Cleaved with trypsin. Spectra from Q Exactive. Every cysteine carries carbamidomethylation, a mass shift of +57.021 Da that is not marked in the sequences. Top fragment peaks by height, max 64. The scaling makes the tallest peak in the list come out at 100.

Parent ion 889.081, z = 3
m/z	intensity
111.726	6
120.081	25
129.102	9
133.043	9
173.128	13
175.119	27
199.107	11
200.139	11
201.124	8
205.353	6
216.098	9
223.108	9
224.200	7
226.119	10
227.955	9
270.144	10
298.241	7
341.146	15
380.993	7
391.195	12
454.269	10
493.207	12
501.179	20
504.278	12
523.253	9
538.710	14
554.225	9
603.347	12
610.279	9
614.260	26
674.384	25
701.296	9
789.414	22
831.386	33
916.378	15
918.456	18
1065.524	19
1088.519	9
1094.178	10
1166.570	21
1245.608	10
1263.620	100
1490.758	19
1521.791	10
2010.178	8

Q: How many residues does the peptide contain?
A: The peptide is 23 residues long.

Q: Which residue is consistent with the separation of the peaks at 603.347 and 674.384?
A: Measured gap 71.037 versus residue mass 71.037: a match to alanine (A).

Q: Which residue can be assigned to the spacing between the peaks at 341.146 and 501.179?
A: Taking the difference yields 160.033, in agreement with cysteine (C) with carbamidomethylation, residue mass 160.031.

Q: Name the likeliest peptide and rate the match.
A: PQDCISTNCVNLPTFEDAVLTDR
Certainty: firm, 99%
Other contenders: none

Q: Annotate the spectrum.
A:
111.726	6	n/a
120.081	25	F immonium
129.102	9	n/a
133.043	9	C(cam) immonium
173.128	13	IS-CO internal
175.119	27	y1
199.107	11	PT internal
200.139	11	n/a
201.124	8	IS internal
205.353	6	n/a
216.098	9	TN internal
223.108	9	n/a
224.200	7	n/a
226.119	10	b2
227.955	9	n/a
270.144	10	n/a
298.241	7	n/a
341.146	15	b3
380.993	7	n/a
391.195	12	y3
454.269	10	n/a
493.207	12	n/a
501.179	20	b4
504.278	12	y4
523.253	9	n/a
538.710	14	n/a
554.225	9	n/a
603.347	12	y5
610.279	9	n/a
614.260	26	b5
674.384	25	y6
701.296	9	b6
789.414	22	y7
831.386	33	n/a
916.378	15	b8
918.456	18	y8
1065.524	19	y9
1088.519	9	n/a
1094.178	10	n/a
1166.570	21	y10
1245.608	10	y11-H2O
1263.620	100	y11
1490.758	19	y13
1521.791	10	n/a
2010.178	8	n/a

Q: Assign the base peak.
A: It is y11 at m/z 1263.620: the last 11 residues (PTFEDAVLTDR), charge 1+.